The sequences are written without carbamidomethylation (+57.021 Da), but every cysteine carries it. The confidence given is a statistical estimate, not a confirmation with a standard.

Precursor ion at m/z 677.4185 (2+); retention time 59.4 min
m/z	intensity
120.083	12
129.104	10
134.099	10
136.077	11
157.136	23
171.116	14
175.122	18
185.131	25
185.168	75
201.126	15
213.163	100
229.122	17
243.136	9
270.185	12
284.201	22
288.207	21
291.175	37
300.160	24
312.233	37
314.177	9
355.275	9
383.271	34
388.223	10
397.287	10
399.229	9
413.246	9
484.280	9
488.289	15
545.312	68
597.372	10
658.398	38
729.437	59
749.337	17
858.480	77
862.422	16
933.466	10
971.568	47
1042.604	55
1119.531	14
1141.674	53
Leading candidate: IVVALEAIGAEIR
Posterior probability: 99%
PTMs: none; Formula: C61H108N16O18; Calculated mass: 1352.8028 Da; Error: +14.5 ppm; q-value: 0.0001; Neutral mass: 1352.822 Da; Residues whose order the peaks leave open: I1-V2, A10-E11
Peak assignments:
b2+	213.163
y8+	858.480
a2+	185.168
y5+	545.312
y7+	729.437
y10+	1042.604
y11+	1141.674
y9+	971.568
y6+	658.398
b3+	312.233
b4+	383.271
AL internal	185.131
AL-CO internal	157.136
VAL internal	284.201
y2+	288.207
y1+	175.122
y4+	488.289
VA internal	171.116
VVA internal	270.185
a4+	355.275
ALE internal	314.177
LE internal	243.136
VALE internal	413.246

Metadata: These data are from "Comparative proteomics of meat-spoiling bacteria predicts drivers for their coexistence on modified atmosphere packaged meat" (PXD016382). Conditions of this sample: material: bacterial cells; medium: meat simulation medium; time: exponential growth phase. Enzyme used for proteolysis: trypsin. Fragment spectra were generated by HCD and measured on Q Exactive HF-X.